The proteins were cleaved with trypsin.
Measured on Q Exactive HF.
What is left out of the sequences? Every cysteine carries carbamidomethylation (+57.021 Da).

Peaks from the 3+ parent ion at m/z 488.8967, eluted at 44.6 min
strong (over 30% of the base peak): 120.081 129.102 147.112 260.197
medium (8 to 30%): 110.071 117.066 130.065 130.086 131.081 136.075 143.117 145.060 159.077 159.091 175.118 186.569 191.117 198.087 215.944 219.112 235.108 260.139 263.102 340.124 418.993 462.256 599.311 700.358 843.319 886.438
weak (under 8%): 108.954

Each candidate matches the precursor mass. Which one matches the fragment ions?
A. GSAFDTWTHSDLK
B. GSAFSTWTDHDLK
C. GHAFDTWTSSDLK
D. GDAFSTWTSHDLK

GSAFDTWTHSDLK, choice A.

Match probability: 99%
Assignments: 110.071 = immonium H, 117.066 = a2, 120.081 = immonium F, 129.102 = y1-H2O, 130.086 = y1-NH3, 131.081 = int SA-CO, 145.060 = b2, 147.112 = y1, 159.077 = int SA, 159.091 = immonium W, 191.117 = int AF-CO, 198.087 = b3-H2O, 219.112 = int AF, 235.108 = int FD-CO, 260.197 = y2, 263.102 = int FD, 340.124 = int HSD, 462.256 = y4, 599.311 = y5, 700.358 = y6, 886.438 = y7